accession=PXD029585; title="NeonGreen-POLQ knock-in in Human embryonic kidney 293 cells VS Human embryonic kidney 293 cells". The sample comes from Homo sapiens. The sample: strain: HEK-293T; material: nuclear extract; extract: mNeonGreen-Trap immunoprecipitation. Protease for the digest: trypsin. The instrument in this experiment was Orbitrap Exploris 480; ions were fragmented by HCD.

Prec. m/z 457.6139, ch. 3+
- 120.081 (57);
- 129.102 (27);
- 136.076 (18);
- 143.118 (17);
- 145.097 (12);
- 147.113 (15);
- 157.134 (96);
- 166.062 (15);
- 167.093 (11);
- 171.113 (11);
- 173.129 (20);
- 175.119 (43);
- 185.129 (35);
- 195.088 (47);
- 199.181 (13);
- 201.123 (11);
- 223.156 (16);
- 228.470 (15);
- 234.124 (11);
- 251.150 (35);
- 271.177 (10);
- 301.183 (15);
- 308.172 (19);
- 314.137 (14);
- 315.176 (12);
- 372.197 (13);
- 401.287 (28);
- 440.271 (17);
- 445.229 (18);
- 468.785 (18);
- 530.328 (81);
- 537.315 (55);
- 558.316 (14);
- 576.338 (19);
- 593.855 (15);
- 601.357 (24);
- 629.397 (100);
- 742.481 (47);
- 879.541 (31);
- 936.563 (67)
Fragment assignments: 175.119 (y1); 401.287 (y3); 530.328 (y4); 629.397 (y5); 742.481 (y6); 879.541 (y7); 440.271 (y7++); 936.563 (y8); 468.785 (y8++); 537.315 (y9++); 593.855 (y10++); 185.129 (b2); 315.176 (b6++); 271.177 (y2-NH3); 157.134 (a2); 167.093 (int. HG-CO); 195.088 (int. HG); 223.156 (int. LH-CO); 251.150 (int. LH); 308.172 (int. LHG); 445.229 (int. LHGH)
Suggested sequence: ALLHGHIVELLR (0.99)
Mods: none
Precursor mass error: +0.3 ppm
Explained intensity: 70%
Backbone bonds with an ion: 9 of 11
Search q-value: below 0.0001
Species: Homo sapiens
Order not shown by the fragments: A1-L2